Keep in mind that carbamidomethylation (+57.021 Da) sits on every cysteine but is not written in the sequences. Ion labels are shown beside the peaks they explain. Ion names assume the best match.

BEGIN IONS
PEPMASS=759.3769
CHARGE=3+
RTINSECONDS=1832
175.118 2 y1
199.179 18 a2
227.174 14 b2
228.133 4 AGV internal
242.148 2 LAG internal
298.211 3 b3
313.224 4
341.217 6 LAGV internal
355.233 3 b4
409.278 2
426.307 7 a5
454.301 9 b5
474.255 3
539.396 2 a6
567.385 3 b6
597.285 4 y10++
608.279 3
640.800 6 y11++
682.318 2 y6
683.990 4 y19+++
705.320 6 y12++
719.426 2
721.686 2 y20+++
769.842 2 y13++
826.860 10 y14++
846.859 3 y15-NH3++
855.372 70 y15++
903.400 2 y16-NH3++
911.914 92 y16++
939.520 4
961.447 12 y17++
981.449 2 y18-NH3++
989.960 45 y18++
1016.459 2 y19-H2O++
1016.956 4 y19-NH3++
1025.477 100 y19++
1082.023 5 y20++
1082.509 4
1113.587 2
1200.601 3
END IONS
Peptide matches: {"LLAGVLGNEESPREESFASDR": "99%"}
Mods: none | Mass error: +0.4 ppm | Matched intensity: 94% | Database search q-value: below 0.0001 | Source protein: tRNA (guanine-N(1)-)-methyltransferase (trmD, A0A0D8FW58) | Measured neutral mass: 2275.109 Da | Residues the ladder does not order: P12-E15, S16-D20

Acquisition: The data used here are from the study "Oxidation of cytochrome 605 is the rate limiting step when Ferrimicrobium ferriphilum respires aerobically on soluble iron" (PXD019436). The sample was obtained from Ferrimicrobium acidiphilum DSM 19497. Recorded for this sample: strain: DSM 19497; material: cells. The enzyme used for digestion was trypsin. Run on Orbitrap Fusion, fragmented with HCD.